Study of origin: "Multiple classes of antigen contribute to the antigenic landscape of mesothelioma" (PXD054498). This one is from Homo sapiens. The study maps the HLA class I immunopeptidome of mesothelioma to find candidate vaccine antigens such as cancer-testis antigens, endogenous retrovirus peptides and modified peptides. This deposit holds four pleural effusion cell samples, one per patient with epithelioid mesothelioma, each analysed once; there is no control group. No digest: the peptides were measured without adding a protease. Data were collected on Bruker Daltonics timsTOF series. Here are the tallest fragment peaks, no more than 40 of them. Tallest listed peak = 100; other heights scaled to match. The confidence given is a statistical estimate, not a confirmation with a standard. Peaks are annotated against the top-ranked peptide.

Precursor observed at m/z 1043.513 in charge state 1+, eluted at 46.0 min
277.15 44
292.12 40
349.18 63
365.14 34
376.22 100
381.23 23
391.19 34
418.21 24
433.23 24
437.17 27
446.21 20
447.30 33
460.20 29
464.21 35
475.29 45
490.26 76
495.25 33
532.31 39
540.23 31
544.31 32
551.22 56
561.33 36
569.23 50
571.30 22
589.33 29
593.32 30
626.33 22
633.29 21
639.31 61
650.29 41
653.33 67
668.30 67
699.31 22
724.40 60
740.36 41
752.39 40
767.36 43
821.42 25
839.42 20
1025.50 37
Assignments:
  292.12 y_2 +SW
  569.23 y_5 +GGY
  668.30 y_6 +V
  767.36 y_7 +V
  277.15 b_2 +IY
  376.22 b_3 +V
  475.29 b_4 +V
  532.31 b_5 +G
  589.33 b_6 +G
  752.39 b_7 +Y
  839.42 b_8 +S
  437.17 y_3-H2O
  551.22 y_5-H2O
  650.29 y_6-H2O
  821.42 b_8-H2O
  447.30 a_4
  561.33 a_6
  724.40 a_7
  1025.50 parent-H2O
  365.14 internal GGYS
Hits: {"IYVVGGYSW": "99%"}
Molecular formula: C52H70N10O13
Backbone bonds with an ion: 7 of 8
Measured neutral mass: 1042.506 Da
Residues the ladder does not order: I1-Y2